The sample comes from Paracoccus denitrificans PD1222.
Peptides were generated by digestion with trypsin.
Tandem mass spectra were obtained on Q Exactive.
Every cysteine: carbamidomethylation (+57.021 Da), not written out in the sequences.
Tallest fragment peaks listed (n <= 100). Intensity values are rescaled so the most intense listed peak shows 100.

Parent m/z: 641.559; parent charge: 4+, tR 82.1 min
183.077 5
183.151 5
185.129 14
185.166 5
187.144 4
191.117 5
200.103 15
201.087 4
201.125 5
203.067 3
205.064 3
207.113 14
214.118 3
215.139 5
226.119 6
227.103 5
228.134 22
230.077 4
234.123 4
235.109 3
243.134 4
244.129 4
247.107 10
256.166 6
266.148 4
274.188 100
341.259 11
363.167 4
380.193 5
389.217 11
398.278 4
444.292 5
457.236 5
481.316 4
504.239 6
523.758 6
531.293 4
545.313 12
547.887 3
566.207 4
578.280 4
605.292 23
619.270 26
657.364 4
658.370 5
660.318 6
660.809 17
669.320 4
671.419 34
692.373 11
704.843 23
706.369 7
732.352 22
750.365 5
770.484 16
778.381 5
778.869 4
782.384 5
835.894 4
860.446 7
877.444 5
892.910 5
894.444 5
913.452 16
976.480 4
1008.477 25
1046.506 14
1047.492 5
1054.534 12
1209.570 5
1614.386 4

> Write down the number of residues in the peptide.
22 residues in total.

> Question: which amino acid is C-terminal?
Residue: arginine (R).

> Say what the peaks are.
y2: 274.188
y3: 389.217
y4: 504.239
y5: 619.270
y6: 732.352
y7: 860.446
y9: 1046.506
y9 2+: 523.758
y10: 1209.570
y10 2+: 605.292
y11 2+: 669.320
y12 2+: 704.843
y13 2+: 778.381
y15 2+: 892.910
b3: 341.259
b4: 398.278
b5: 545.313
b6: 692.373
b8: 894.444
b9: 1008.477
b10 2+: 578.280
y11-H2O 2+: 660.318
y11-NH3 2+: 660.809
b5-CH4SO: 481.316
b13-H2O 2+: 750.365
int(AQ): 200.103
int(SD): 203.067
int(GM[+15.9949]): 205.064
int(FS-CO): 207.113
int(DN): 230.077
int(FS): 235.109
int(DK): 244.129
int(AQY): 363.167

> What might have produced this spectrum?
KLVGM[+15.9949]FSDNFAQYADKIDDDVR, 99%